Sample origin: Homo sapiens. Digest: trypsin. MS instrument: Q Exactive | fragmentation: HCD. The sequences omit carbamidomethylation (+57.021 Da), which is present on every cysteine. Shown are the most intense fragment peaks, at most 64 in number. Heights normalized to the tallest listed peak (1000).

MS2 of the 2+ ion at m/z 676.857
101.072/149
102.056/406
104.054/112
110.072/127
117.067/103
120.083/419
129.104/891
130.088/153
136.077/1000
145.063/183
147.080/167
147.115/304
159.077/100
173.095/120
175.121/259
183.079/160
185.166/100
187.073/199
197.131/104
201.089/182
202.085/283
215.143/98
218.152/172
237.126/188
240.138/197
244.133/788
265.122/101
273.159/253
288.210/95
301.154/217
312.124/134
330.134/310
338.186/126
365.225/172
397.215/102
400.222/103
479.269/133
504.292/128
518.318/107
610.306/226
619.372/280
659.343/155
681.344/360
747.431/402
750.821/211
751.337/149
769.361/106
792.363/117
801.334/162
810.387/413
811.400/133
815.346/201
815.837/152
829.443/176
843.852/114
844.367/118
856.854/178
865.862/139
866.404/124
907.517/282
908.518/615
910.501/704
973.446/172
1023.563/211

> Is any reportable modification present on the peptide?
Nope.

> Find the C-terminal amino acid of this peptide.
Arginine (R)

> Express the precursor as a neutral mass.
Result 1351.699 Da; calc: (m/z − 1.00728) × 2.

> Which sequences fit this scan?
EAEIYQTVMLR (very strong)

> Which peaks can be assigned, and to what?
m/z 101.072: imm Q
m/z 102.056: a1
m/z 104.054: imm M
m/z 136.077: imm Y
m/z 173.095: a2
m/z 175.121: y1
m/z 183.079: b2-H2O
m/z 201.089: b2
m/z 288.210: y2
m/z 312.124: b3-H2O
m/z 330.134: b3
m/z 518.318: y4
m/z 619.372: y5
m/z 747.431: y6
m/z 910.501: y7
m/z 1023.563: y8